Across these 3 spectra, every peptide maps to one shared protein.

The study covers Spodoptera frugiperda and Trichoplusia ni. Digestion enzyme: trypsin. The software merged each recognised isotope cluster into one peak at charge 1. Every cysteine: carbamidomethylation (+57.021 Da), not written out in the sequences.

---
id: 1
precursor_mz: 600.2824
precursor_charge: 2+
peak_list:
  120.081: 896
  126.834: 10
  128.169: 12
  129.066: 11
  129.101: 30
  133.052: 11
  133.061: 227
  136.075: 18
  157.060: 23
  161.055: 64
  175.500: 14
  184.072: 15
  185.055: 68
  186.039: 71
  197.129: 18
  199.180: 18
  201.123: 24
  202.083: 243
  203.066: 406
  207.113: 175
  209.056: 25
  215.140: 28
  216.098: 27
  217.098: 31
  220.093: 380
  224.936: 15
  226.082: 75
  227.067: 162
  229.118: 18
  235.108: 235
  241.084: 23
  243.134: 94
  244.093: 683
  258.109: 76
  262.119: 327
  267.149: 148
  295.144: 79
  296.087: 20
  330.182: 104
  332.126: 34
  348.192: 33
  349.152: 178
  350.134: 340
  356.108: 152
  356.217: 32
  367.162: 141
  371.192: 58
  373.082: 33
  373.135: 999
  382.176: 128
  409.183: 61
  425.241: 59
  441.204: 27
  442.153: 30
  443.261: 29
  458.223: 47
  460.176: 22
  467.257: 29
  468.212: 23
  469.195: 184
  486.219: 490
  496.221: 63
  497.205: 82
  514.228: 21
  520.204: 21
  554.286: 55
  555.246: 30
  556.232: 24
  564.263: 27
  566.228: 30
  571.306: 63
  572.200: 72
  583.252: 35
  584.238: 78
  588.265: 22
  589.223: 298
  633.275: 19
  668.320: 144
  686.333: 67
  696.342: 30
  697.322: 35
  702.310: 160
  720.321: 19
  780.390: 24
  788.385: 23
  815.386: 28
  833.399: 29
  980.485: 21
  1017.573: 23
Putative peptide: DQELLSFFNS, high
Explained peaks: 120.081 = imm(F) | 201.123 = internal-LS | 202.083 = y2-H2O | 203.066 = y2-NH3 | 207.113 = internal-SF-CO | 215.140 = internal-EL-CO | 216.098 = a2 | 217.098 = internal-SF-H2O | 220.093 = y2 | 226.082 = b2-H2O | 227.067 = b2-NH3 | 235.108 = internal-SF | 243.134 = internal-EL | 244.093 = b2 | 258.109 = internal-QE | 262.119 = internal-FN | 267.149 = internal-FF-CO | 295.144 = internal-FF | 330.182 = internal-LSF-H2O | 348.192 = internal-LSF | 349.152 = y3-H2O | 350.134 = y3-NH3 | 356.108 = b3-NH3 | 356.217 = internal-ELL | 367.162 = y3 | 371.192 = internal-QEL | 373.135 = b3 | 382.176 = internal-SFF | 458.223 = a4 | 468.212 = b4-H2O | 469.195 = b4-NH3 | 486.219 = b4 | 496.221 = y4-H2O | 497.205 = y4-NH3 | 514.228 = y4 | 583.252 = y5-H2O | 584.238 = y5-NH3 | 668.320 = b6-H2O | 686.333 = b6 | 696.342 = y6-H2O | 697.322 = y6-NH3 | 815.386 = b7-H2O | 833.399 = b7 | 980.485 = b8

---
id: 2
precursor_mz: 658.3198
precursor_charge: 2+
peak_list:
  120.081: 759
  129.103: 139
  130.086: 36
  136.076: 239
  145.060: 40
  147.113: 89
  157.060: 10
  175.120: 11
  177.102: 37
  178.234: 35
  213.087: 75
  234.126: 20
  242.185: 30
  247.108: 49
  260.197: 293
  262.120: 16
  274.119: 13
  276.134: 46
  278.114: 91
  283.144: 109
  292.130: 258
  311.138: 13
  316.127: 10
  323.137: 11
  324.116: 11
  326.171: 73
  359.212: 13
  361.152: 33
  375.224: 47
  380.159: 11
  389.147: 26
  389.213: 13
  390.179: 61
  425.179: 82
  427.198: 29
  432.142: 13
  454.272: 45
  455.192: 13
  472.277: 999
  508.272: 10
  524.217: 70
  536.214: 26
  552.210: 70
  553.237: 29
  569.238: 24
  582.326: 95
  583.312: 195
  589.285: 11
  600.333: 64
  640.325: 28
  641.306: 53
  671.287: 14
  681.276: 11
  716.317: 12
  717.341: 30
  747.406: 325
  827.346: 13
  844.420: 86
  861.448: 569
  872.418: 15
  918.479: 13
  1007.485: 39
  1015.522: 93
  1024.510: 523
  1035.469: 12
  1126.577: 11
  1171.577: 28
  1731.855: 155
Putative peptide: SGFYNFQPDLK, high
Explained peaks: 120.081 = imm(F) | 129.103 = y1-H2O | 130.086 = y1-NH3 | 136.076 = imm(Y) | 145.060 = b2 | 147.113 = y1 | 213.087 = internal-PD | 234.126 = internal-NF-CO | 242.185 = y2-H2O | 260.197 = y2 | 262.120 = internal-NF | 274.119 = b3-H2O | 276.134 = internal-FQ | 278.114 = internal-YN | 283.144 = internal-FY-CO | 292.130 = b3 | 311.138 = internal-FY | 326.171 = internal-PDL | 375.224 = y3 | 390.179 = internal-NFQ | 425.179 = internal-FYN | 427.198 = a4 | 454.272 = y4-H2O | 455.192 = b4 | 472.277 = y4 | 552.210 = b5-NH3 | 553.237 = internal-YNFQ | 569.238 = b5 | 582.326 = y5-H2O | 583.312 = y5-NH3 | 600.333 = y5 | 747.406 = y6 | 844.420 = y7-NH3 | 861.448 = y7 | 1007.485 = y8-NH3 | 1024.510 = y8 | 1171.577 = y9

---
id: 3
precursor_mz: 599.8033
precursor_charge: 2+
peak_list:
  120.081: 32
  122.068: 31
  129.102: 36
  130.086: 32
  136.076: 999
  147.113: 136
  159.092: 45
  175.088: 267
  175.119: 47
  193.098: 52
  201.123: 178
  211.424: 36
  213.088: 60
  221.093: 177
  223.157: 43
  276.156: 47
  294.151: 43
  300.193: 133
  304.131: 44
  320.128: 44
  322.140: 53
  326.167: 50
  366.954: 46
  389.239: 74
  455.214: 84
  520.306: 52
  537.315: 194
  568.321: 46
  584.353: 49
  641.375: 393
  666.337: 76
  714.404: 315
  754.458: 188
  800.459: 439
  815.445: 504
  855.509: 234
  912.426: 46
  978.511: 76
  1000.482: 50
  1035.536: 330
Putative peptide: YGYTLPDIEK, high
Explained peaks: 129.102 = y1-H2O | 130.086 = y1-NH3 | 136.076 = imm(Y) | 147.113 = y1 | 193.098 = a2 | 213.088 = internal-PD | 221.093 = b2 | 276.156 = y2 | 304.131 = internal-GYT-H2O | 322.140 = internal-GYT | 389.239 = y3 | 455.214 = internal-PDIE | 714.404 = y6 | 815.445 = y7 | 978.511 = y8 | 1035.536 = y9

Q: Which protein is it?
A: Large ribosomal subunit protein uL15m (LOC113493479, A0A7E5VG64, Trichoplusia ni).

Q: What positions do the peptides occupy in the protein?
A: SGFYNFQPDLK (122-132), YGYTLPDIEK (238-247), DQELLSFFNS (285-294).

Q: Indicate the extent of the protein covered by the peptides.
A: In residues: 31 of 294, or 11%.